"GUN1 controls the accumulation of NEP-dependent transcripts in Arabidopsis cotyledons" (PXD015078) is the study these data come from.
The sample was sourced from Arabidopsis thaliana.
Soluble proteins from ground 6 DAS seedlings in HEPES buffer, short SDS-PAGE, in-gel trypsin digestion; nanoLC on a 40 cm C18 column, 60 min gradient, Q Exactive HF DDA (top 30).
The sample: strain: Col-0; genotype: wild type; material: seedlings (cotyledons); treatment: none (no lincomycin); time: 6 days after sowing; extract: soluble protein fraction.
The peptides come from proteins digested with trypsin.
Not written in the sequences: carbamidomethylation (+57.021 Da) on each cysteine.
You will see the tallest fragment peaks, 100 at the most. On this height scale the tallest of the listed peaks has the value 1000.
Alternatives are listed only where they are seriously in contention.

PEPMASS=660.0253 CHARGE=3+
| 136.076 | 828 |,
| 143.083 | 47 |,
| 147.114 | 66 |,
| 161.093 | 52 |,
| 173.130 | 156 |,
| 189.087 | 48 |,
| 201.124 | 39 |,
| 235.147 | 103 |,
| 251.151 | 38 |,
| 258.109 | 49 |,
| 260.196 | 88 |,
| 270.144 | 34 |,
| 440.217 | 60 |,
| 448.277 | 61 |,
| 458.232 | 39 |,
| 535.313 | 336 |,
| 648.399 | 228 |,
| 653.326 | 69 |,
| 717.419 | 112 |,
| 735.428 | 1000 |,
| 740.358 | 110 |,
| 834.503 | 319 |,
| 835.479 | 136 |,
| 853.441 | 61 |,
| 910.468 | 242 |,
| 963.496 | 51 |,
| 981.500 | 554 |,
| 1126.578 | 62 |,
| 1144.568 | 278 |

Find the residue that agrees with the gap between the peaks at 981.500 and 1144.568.
Gap of 163.068 observed, consistent with residue mass 163.063 for tyrosine (Y).

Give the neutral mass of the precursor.
The neutral mass is 1977.054 Da, from (m/z − 1.00728) × 3.

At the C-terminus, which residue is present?
Lysine, K.

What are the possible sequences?
STDVLHSLGAYVSLSSTIK
Probability correct: 99%

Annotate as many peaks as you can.
147.11 y1, 260.20 y2, 448.28 y4, 535.31 y5, 648.40 y6, 735.43 y7, 834.50 y8, 189.09 b2, 653.33 b6, 740.36 b7, 853.44 b8, 910.47 b9, 981.50 b10, 1144.57 b11, 717.42 y7-H2O, 963.50 b10-H2O, 161.09 a2, 173.13 internal SL-CO, 201.12 internal SL, 251.15 internal LH, 136.08 immonium Y

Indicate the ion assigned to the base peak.
The ion y7 gives the peak at m/z 735.428; it corresponds to the last 7 residues (SLSSTIK), charge 1+.

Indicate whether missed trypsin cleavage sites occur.
None were missed.

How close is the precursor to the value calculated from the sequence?
Computed m/z 660.0212, giving +6.2 ppm error.